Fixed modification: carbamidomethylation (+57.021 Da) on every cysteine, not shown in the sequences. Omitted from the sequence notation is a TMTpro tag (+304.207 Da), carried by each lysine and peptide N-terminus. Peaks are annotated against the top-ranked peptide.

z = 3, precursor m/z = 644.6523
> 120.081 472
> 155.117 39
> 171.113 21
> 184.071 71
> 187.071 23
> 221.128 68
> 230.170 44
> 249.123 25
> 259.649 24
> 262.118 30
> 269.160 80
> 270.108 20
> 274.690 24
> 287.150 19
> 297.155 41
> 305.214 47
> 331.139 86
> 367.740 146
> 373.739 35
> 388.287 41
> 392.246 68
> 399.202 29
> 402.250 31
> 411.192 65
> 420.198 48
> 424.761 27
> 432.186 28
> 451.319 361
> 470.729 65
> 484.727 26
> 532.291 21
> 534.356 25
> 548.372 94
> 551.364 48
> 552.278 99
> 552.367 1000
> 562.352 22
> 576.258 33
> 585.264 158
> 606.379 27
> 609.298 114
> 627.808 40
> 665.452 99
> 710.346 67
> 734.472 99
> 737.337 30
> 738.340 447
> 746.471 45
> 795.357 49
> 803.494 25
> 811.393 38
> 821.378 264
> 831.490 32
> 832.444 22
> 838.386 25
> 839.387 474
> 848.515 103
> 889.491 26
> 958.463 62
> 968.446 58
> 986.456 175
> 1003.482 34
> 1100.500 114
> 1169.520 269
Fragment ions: {"451.319": "y1", "552.367": "y2", "665.452": "y3", "832.444": "y4", "392.246": "b1", "552.278": "b2", "609.298": "b3", "738.340": "b4", "839.387": "b5", "986.456": "b6", "1100.500": "b7", "534.356": "y2-H2O", "734.472": "y4-H3PO4", "367.740": "y4-H3PO4++", "848.515": "y5-H3PO4", "424.761": "y5-H3PO4++", "821.378": "b5-H2O", "968.446": "b6-H2O", "1169.520": "b8-H3PO4", "710.346": "a4", "811.393": "a5", "958.463": "a6", "187.071": "GE internal", "221.128": "TF-CO internal", "249.123": "TF internal", "262.118": "FN internal", "120.081": "immonium F", "305.214": "whole tag"}
Sequences that fit:
  SCGETFNS(+79.97)ITK | almost certain, 99%
Modifications: phosphorylation on S8 | Formula: C67[13C]14H133N16[15N]4O29PS | Theoretical neutral mass: 1930.9357 Da | Matched intensity: 76% | Backbone bonds with an ion: 10 of 10 | Protein match: FYVE, RhoGEF and PH domain-containing protein 3 (FGD3, Q5JSP0) | Position in protein: 540-550 | Precursor neutral mass: 1930.935 Da | Residues the ladder does not order: none

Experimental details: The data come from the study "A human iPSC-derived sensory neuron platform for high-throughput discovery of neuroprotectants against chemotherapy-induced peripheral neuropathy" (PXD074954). The sample under study is from Homo sapiens. Conditions of this sample: run type: fraction series; extract: Fe-NTA phosphopeptide enrichment; fraction: 8. Enzyme used for proteolysis: trypsin. Spectra were acquired by HCD fragmentation; the instrument was Orbitrap Ascend.